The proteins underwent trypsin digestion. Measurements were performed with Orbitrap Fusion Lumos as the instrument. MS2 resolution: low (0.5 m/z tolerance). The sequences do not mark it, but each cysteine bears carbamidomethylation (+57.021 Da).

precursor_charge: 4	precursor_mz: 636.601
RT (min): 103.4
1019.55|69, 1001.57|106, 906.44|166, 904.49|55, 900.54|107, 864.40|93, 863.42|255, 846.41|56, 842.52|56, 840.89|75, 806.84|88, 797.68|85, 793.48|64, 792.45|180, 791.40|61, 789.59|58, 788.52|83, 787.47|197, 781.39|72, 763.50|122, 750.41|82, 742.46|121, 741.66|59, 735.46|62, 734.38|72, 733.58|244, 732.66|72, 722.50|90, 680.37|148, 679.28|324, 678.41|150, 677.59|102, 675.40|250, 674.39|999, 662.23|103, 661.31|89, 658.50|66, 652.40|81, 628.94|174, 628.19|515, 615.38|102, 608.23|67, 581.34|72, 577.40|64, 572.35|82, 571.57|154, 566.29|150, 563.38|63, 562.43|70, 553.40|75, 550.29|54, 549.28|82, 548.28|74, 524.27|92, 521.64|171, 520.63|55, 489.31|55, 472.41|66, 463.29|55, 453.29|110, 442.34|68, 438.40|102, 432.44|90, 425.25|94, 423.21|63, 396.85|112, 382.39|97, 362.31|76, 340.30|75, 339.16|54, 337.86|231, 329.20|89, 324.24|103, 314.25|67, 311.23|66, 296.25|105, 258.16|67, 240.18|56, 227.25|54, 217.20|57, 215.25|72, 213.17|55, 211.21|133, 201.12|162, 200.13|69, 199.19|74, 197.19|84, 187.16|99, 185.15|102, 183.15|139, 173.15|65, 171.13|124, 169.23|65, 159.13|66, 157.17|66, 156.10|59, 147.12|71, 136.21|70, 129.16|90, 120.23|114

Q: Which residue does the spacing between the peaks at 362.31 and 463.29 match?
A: That is a gap of 100.98, so it matches threonine (T) (residue mass 101.05).

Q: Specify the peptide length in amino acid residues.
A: The peptide has 25 residues.

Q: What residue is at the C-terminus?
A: Lysine (K)

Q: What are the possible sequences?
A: QHNDAILAPLIEAGVTLLPNTSGAK, fairly confident, 95%

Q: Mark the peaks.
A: y1 at 147.12 | y4 at 362.31 | y5 at 463.29 | y6 at 577.40 | y7 at 674.39 | y7++ at 337.86 | y8 at 787.47 | y9 at 900.54 | y10 at 1001.57 | b5 at 566.29 | b7++ at 396.85 | b8 at 863.42 | b8++ at 432.44 | b12++ at 658.50 | b14++ at 722.50 | y1-H2O at 129.16 | y2-NH3 at 201.12 | y3-NH3 at 258.16 | b5-H2O at 548.28 | b5-NH3 at 549.28 | b6-H2O at 661.31 | b8-NH3 at 846.41 | b6 or y14++ at 679.28 | b7 or y16++ at 792.45 | y7 isotope at 675.40 | y8 isotope at 788.52 | b8 isotope at 864.40

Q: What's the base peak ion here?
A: m/z 674.39 = y7; the last 7 residues (PNTSGAK), charge 1+.

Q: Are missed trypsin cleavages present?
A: No missed sites.